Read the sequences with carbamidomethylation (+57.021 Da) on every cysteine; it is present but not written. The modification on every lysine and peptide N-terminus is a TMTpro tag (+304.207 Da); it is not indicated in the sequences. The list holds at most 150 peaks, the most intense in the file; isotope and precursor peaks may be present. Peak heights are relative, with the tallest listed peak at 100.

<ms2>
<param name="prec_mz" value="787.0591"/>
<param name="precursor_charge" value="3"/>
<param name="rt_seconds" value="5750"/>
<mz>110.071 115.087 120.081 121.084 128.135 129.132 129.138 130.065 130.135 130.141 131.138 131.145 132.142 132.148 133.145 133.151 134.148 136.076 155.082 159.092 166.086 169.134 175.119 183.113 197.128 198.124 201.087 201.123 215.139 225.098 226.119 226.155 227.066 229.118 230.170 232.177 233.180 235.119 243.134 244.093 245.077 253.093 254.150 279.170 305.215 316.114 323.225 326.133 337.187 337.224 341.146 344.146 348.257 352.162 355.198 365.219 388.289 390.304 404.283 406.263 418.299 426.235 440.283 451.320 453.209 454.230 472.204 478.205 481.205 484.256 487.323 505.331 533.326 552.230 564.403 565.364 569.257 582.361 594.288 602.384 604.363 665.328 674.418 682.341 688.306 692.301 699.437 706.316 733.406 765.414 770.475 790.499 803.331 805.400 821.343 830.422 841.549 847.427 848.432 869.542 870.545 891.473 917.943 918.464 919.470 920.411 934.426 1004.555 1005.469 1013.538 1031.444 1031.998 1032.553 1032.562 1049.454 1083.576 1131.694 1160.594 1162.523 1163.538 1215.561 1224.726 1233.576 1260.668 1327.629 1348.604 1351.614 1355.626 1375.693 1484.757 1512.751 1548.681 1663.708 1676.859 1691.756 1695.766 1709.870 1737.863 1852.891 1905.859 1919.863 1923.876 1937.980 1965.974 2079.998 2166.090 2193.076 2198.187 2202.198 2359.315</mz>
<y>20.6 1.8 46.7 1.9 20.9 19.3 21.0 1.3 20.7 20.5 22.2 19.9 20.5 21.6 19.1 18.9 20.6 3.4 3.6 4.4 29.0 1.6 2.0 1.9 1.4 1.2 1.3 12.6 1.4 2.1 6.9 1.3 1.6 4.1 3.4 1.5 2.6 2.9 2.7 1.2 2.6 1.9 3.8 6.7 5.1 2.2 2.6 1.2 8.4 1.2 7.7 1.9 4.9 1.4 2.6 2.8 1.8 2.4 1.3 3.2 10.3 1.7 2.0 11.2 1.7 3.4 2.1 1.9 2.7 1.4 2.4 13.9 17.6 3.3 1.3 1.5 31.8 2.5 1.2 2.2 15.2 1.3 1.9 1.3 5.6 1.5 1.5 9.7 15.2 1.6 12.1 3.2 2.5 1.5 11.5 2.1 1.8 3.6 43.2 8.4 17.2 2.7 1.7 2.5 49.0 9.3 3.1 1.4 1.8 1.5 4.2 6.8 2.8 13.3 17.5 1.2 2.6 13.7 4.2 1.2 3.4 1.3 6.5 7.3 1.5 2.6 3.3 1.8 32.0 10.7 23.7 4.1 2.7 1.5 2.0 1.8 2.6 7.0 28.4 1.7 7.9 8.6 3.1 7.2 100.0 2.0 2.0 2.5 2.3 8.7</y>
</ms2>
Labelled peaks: y1 +F = 166.086, y2 +I = 279.170, y7 = 847.427, y11 = 1327.629, b1 +L = 418.299, b2 +D = 533.326, b3 +A = 604.363, b4 +E = 733.406, b5 +D = 848.432, b6 +A = 919.470, b7 +I = 1032.553, b9 +EV = 1260.668, b10 +D = 1375.693, b11 +H = 1512.751, b12^2+ +P = 805.400, b13 +Q = 1737.863, b14 +D = 1852.891, b15 +L = 1965.974, y17-18 = 1923.876, b5-18 = 830.422, b14-18^2+ = 917.943, b16-18^2+ = 1031.998, a1 = 390.304, a2 = 505.331, a6 = 891.473, a7 = 1004.555, a11 = 1484.757, a13 = 1709.870, a15 = 1937.980, int PQ-28 = 198.124, int AE = 201.087, int EV-28 = 201.123, int IE-28 = 215.139, int DH-28 = 225.098, int PQ = 226.119, int ED-18 = 227.066, int EV = 229.118, int HP = 235.119, int IE = 243.134, int QD = 244.093, int ED = 245.077, int DH = 253.093, int DAE = 316.114, int EVD-18 = 326.133, int PQD = 341.146, int EVD = 344.146, int VDH = 352.162, int PQDL = 454.230, int QDLD = 472.204, int DHPQ = 478.205, int EVDH = 481.205, int PQDLD = 569.257, int PQDLDI = 682.341, H immonium = 110.071, F immonium = 120.081, cleaved tag = 305.215, tag reporter = 128.135, tag reporter = 129.132, tag reporter = 129.138, tag reporter = 130.135, tag reporter = 130.141, tag reporter = 131.138, tag reporter = 131.145, tag reporter = 132.142, tag reporter = 132.148, tag reporter = 133.145, tag reporter = 133.151, tag reporter = 134.148, F immonium iso1 = 121.084
Peptide matches:
- LDAEDAIEVDHPQDLDIF (confidence 0.99)
Modified residues: only the fixed ones; Molecular formula: C98[13C]7H160N22[15N]2O37; Mass error: +0.1 ppm; Bond coverage: 16 of 17; Species: Rattus norvegicus; Measured neutral mass: 2358.155 Da

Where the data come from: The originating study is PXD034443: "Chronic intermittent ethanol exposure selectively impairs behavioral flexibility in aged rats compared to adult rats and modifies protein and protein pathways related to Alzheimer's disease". The analysed material came from Rattus norvegicus. Conditions of this sample: material: hippocampus; time: aged (70 weeks old at start); tmt mix: ethanol gavage and water gavage rats; fraction: 7. The peptides come from proteins digested with trypsin. MS instrument: Q Exactive HF.